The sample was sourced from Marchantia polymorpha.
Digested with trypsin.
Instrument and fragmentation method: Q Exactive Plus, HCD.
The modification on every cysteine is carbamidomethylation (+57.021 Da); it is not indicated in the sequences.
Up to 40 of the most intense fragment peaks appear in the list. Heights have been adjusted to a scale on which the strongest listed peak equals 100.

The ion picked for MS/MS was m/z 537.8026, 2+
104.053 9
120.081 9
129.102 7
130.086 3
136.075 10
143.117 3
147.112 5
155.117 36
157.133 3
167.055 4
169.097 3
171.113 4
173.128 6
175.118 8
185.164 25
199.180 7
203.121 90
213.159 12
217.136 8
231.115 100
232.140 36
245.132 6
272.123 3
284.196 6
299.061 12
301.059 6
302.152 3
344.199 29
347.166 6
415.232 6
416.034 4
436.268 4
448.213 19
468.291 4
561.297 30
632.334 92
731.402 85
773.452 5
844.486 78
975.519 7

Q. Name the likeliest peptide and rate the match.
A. VMIVAITDGR
Match probability: 99%

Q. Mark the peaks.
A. 175.118: y1+, 232.140: y2+, 347.166: y3+, 448.213: y4+, 561.297: y5+, 632.334: y6+, 731.402: y7+, 844.486: y8+, 975.519: y9+, 231.115: b2+, 344.199: b3+, 203.121: a2+, 143.117: internal VA-CO, 171.113: internal VA, 185.164: internal IV-CO, 213.159: internal IV, 217.136: internal MI-CO, 245.132: internal MI, 284.196: internal IVA, 104.053: M immonium